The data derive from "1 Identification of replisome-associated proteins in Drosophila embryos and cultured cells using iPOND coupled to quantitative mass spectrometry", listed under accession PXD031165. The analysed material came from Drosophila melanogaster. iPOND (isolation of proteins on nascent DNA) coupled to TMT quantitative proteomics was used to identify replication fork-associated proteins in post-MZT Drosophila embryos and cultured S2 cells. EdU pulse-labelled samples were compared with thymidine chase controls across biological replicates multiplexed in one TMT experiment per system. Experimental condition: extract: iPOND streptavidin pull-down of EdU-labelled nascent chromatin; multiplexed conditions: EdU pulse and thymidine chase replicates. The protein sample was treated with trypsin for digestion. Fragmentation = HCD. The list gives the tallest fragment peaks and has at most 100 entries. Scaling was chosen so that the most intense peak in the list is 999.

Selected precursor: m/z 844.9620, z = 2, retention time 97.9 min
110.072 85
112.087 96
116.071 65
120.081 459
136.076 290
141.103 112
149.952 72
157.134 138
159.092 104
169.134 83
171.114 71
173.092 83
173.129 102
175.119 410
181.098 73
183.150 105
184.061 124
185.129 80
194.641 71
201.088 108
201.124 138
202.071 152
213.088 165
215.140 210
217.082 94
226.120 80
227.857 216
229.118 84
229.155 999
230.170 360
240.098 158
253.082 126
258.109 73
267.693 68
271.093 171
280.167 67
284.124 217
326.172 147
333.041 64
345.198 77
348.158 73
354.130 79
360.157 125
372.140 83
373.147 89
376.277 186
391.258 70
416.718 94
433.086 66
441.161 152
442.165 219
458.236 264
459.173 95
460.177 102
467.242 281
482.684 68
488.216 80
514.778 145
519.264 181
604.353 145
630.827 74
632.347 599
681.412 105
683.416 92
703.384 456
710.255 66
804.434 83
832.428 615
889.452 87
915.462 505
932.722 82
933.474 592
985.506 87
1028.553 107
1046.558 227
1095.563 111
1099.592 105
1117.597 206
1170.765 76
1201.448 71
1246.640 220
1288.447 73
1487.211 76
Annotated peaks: 229.155 is y2 | 230.170 is cleaved tag | 345.198 is b1 | 519.264 is b3 | 604.353 is a4 | 632.347 is b4 | 703.384 is b5 | 804.434 is a6 | 832.428 is b6 | 915.462 is b7-H2O | 933.474 is b7 | 1028.553 is b8-H2O | 1046.558 is b8 | 1099.592 is b9-H2O | 1117.597 is b9 | 1246.640 is b10
Candidate: [TMT6plex]-DSSIAETLAELTPI, probability 0.99
PTMs: a TMT 6/10/11-plex tag on the N-terminus; Formula: C71[13C]4H126N15[15N]O27; Calculated monoisotopic mass: 1687.9083 Da; Error: +0.7 ppm; Explained intensity: 40%; Bond coverage: 10 of 13; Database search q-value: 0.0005; Observed mass: 1687.909 Da